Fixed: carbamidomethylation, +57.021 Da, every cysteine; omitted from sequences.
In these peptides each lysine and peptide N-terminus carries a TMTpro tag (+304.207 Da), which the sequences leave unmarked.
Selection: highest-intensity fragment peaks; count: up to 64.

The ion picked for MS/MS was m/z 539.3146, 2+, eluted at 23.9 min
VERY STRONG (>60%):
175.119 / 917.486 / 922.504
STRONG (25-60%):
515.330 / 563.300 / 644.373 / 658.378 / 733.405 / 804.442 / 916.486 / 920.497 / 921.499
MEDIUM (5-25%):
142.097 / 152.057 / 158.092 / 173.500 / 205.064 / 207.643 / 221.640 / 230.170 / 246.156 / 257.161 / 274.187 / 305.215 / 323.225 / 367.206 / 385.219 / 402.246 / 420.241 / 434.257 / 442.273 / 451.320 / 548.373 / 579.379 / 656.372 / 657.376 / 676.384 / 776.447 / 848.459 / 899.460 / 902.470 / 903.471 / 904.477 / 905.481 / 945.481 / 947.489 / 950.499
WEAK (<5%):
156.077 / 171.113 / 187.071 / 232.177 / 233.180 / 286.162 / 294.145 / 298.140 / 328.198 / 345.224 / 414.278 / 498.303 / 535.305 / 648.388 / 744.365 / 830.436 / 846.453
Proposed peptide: EELGAVR (0.99)
Molecular formula: C40[13C]7H81N11[15N]2O15; Precursor error: -0.4 ppm; Cleavages seen: 6 of 6; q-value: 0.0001; Protein: GRIP1-associated protein 1 (Gripap1, Q9JHZ4); Organism: Rattus norvegicus; Neutral mass: 1076.615 Da; Order not fixed by the main ion series: none
Peak assignments: 175.119 is y1, 274.187 is y2, 345.224 is y3, 402.246 is y4, 515.330 is y5, 644.373 is y6, 434.257 is b1, 563.300 is b2, 676.384 is b3, 733.405 is b4, 804.442 is b5, 158.092 is y1-17, 257.161 is y2-17, 328.198 is y3-17, 385.219 is y4-17, 498.303 is y5-17, 658.378 is b3-18, 535.305 is a2, 648.388 is a3, 776.447 is a5, 305.215 is whole tag

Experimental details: Taxonomy: Rattus norvegicus. Proteins were digested with trypsin. Acquired on Orbitrap Fusion with HCD.